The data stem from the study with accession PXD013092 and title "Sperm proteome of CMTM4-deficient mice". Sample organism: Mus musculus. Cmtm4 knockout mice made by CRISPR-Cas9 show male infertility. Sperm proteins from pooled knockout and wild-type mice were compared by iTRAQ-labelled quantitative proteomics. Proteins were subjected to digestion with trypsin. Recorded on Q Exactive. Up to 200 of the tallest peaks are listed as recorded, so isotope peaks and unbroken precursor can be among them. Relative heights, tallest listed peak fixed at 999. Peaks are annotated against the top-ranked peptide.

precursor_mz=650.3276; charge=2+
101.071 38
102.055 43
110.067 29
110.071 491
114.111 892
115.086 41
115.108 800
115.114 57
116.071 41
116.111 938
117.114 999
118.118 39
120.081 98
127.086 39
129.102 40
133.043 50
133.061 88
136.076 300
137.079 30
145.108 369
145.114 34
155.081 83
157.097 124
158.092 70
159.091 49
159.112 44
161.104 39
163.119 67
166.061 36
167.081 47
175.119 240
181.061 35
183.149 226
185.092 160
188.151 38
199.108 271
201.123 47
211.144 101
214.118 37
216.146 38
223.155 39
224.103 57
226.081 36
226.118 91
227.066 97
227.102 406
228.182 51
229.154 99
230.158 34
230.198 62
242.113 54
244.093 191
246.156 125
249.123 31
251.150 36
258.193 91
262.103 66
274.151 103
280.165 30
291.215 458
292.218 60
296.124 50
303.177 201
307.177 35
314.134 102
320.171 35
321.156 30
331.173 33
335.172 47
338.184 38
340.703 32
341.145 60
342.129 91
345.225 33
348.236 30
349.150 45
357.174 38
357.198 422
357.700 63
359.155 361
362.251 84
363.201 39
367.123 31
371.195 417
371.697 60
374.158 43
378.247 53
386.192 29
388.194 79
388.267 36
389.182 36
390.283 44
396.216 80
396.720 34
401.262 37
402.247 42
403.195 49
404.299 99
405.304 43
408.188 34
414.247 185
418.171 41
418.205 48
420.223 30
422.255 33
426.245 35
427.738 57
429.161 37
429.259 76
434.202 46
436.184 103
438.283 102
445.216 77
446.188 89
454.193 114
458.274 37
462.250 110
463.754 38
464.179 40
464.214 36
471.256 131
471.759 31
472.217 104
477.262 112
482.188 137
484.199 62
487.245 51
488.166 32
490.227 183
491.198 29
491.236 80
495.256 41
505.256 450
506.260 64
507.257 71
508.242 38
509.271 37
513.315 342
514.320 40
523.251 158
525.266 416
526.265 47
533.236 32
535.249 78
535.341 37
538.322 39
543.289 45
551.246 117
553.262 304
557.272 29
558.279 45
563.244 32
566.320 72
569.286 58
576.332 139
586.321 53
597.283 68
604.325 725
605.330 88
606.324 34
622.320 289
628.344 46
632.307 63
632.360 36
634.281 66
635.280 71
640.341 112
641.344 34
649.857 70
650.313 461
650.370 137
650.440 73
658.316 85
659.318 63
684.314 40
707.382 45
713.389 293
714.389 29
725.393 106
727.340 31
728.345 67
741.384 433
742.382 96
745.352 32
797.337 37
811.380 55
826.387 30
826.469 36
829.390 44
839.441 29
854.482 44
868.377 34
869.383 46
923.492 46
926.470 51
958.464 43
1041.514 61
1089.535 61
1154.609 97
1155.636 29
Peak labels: imm E (102.055); imm H (110.071); reporter ion (114.111); reporter ion (115.108); reporter ion (115.114); reporter ion (116.111); reporter ion (117.114); reporter ion isotope (118.118); imm C(cam) (133.043); y1 (133.061); whole tag (145.108); a1 (230.198); y2-H2O (244.093); b1 (258.193); y2 (262.103); SPE-H2O internal (296.124); SPE internal (314.134); HIS-H2O internal (320.171); HIS internal (338.184); y3-H2O (341.145); y3-NH3 (342.129); b2 (345.225); y3 (359.155); b5++ (371.195); b5++ isotope (371.697); b6++ (427.738); y4-NH3 (429.161); y4 (446.188); b7-H2O++ (462.250); b7++ (471.256); b7++ isotope (471.759); a3 (477.262); SC[Carbamidomethyl]VH internal (484.199); b3-H2O (487.245); b3 (505.256); b3 isotope (506.260); a4 (576.332); b4 (604.325); b4 isotope (605.330); a5 (713.389); a5 isotope (714.389); b5 (741.384); b5 isotope (742.382); b7-H2O (923.492)
What it could be: {"[iTRAQ4plex]-LSC[Carbamidomethyl]VHISPEN": "confident"}
Mods: an iTRAQ 4-plex tag on the N-terminus and carbamidomethylation on C3 | Formula: C52[13C]3H90N15[15N]O18S | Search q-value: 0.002 | Protein: Sperm acrosome membrane-associated protein 1 (Spaca1, Q9DA48) | Observed mass: 1298.641 Da | Termini: one end was not made by the enzyme